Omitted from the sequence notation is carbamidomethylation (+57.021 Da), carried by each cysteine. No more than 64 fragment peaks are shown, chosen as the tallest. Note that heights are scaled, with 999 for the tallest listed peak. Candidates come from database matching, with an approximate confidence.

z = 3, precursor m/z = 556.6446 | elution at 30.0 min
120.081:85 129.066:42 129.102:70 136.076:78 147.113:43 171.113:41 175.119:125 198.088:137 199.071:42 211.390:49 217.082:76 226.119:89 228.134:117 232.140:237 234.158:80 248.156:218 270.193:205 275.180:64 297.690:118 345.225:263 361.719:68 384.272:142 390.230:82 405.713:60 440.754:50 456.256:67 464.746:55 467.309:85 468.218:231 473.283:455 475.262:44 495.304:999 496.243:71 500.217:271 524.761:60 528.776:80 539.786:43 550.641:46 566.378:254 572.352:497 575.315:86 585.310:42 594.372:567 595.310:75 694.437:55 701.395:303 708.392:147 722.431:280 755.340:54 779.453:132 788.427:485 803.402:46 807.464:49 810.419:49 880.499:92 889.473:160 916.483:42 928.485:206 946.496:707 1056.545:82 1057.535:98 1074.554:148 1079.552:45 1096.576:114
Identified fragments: y1 +R (175.119); y2 +G (232.140); y3 +I (345.225); y4 +Q (473.283); y5 +V (572.352); y6 +E (701.395); y7 +S (788.427); y8 +T (889.473); y9 +G (946.496); y10 +Q (1074.554); b2 +RL (270.193); b4 +PQ (495.304); b4 2+ (248.156); b5 +V (594.372); b5 2+ (297.690); b6 +Q (722.431); b6 2+ (361.719); b7 +G (779.453); b7 2+ (390.230); b8 +T (880.499); b8 2+ (440.754); b10 +SE (1096.576); y4-NH3 (456.256); y9-H2O (928.485); y9-H2O 2+ (464.746); y10-H2O (1056.545); y10-NH3 (1057.535); y10-H2O 2+ (528.776); b9-H2O 2+ (475.262); b10-NH3 (1079.552); b10-H2O 2+ (539.786); a4 (467.309); a5 (566.378); a6 (694.437); parent-H2O 3+ (550.641); internal IG (171.113); internal SE-H2O (199.071); internal SE (217.082); internal PQ (226.119); internal QV (228.134)
Call: RLPQVQGTSEVQIGR (confident, 99%)
Calculated monoisotopic mass: 1666.9115 Da | Precursor mass error: +0.3 ppm | Explained intensity: 79% | Protein: Chaperone protein ClpB (clpB1, Q0K9H5) | Residues whose order the peaks leave open: R1-L2, P3-Q4

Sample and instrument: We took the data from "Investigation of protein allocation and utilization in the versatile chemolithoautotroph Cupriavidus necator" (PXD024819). In terms of species, the sample is from Cupriavidus necator H16. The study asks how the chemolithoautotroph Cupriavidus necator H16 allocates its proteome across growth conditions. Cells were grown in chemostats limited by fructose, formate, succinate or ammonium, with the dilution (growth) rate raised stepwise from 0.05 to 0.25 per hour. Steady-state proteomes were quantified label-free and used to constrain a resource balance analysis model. Sample conditions: strain: H16 (DSM 428); genome: GCA_000009285.2; material: whole cells; setting: chemostat steady state; medium: minimal medium, ammonium limitation (fructose carbon source); dilution rate: 0.20 per hour. Digestion protease: trypsin. The peptide ions were fragmented by HCD; the mass spectrometer was Q Exactive HF.